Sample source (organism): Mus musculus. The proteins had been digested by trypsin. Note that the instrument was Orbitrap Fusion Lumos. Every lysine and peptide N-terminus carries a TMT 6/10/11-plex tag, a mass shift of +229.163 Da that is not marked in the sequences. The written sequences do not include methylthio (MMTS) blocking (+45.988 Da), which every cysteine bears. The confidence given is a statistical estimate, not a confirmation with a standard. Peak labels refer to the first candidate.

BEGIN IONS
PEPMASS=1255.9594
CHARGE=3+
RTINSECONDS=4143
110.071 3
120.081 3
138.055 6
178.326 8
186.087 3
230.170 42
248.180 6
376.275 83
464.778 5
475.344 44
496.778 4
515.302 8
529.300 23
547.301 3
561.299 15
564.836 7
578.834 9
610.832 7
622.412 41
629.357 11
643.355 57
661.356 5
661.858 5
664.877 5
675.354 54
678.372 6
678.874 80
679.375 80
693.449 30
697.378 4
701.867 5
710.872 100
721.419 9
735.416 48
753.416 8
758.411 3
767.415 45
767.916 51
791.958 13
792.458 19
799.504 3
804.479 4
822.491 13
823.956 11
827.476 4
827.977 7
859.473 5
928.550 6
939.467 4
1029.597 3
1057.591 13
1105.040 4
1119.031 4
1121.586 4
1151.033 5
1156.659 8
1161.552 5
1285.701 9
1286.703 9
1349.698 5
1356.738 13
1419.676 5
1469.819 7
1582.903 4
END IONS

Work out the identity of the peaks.
120.081: immonium F
186.087: internal GQ
230.170: cleaved tag
376.275: y1+
475.344: y2+
496.778: b4++
561.299: b5++
610.832: b6++
622.412: y3+
675.354: b7++
693.449: y4+
701.867: b8-H2O++
710.872: b8++
758.411: b9-H2O++
767.415: b9++
767.916: b9++ iso1
799.504: b3-CH4SO+
804.479: y5-H2O+
822.491: y5+
823.956: b10++
859.473: b11++
928.550: b4-CH4SO+
1057.591: b5-CH4SO+
1121.586: b5+
1156.659: b6-CH4SO+
1285.701: b7-CH4SO+
1286.703: b7-CH4SO+ iso1
1349.698: b7+
1356.738: b8-CH4SO+
1469.819: b9-CH4SO+
1582.903: b10-CH4SO+

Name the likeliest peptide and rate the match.
M(ox)KEEEVEALLAGQEDSNGCINYEAFVK [99%]

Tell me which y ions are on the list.
y1, y2, y3, y4 and y5.

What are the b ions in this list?
b4, b5, b6, b7, b8, b9, b10 and b11.

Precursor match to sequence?
From the calculated m/z, 1255.9591, an error of +0.2 ppm follows.

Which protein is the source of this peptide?
Myosin light chain 1/3, skeletal muscle isoform (Myl1, P05977), residues 157 to 183.